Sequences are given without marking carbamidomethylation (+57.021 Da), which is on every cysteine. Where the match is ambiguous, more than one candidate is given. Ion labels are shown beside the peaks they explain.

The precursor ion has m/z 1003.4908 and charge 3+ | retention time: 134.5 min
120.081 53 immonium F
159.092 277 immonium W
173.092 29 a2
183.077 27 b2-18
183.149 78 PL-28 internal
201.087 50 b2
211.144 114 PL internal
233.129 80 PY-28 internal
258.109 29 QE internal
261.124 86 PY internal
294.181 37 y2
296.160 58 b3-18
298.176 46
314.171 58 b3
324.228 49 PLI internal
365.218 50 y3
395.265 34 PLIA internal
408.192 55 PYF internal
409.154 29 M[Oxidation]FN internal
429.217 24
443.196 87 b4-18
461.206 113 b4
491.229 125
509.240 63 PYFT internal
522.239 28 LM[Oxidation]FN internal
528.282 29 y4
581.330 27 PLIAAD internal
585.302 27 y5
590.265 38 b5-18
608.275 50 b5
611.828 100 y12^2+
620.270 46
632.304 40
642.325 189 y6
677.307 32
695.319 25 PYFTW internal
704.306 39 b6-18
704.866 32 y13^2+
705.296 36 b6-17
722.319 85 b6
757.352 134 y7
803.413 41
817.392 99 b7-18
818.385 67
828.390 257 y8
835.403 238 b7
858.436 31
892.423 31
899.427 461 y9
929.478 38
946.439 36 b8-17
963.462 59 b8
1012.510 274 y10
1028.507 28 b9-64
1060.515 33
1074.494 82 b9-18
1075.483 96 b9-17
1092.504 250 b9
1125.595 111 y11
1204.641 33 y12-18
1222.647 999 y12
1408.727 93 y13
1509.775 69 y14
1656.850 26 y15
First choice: [Acetyl]-SALM[Oxidation]FNLQEPYFTWPLIAADGGYAFK - more likely than not, 70%; something unlisted - less likely, 30%
Observed mass: 3007.451 Da

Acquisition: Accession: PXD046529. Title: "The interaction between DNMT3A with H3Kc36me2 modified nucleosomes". The sample material stems from Homo sapiens. Sample details: material: recombinant DNMT3A1 (1-427) in complex with H3Kc36me2 nucleosomes; treatment: EDC/sulfo-NHS cross-linking; extract: gel bands above DNMT3A1 1-427, tryptic digest. Enzyme used for proteolysis: trypsin. Instrument: Orbitrap Fusion Lumos.